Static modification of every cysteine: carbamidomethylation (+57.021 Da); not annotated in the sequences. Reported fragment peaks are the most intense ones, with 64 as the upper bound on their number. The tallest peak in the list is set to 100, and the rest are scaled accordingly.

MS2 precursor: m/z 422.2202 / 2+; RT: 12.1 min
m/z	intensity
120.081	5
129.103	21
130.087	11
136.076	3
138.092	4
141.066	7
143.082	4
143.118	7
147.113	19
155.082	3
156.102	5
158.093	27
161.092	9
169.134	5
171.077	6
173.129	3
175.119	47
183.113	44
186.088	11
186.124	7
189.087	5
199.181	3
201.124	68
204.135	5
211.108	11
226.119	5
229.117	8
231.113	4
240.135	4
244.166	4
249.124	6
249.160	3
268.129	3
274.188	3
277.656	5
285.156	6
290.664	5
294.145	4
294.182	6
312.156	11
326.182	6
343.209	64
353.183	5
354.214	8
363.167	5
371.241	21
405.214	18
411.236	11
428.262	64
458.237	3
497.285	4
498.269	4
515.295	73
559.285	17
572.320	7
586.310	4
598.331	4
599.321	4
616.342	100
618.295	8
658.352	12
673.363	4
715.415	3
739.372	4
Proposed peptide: NAVTDPAR - 0.99
Chemical formula: C34H58N12O13
Share of listed intensity explained: 23%
Bond coverage: 5 of 7
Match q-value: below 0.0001
Neutral mass: 842.426 Da
Explained peaks: 158.093 a2; 175.119 y1; 186.088 b2; 268.129 b3-NH3; 285.156 b3; 326.182 y3-NH3; 343.209 y3; 458.237 y4; 559.285 y5; 658.352 y6
Probably mixed in: EVTSGPVR (2+, m/z 422.73): 229.117 b2; 274.188 y2; 371.241 y3; 428.262 y4; 515.295 y5; 616.342 y6; 715.415 y7

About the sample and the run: Sample from Moorella thermoacetica ATCC 39073. The sample: strain: ATCC 39073. The protease here was trypsin. Precursors were fragmented using HCD; instrument: Orbitrap Fusion Lumos.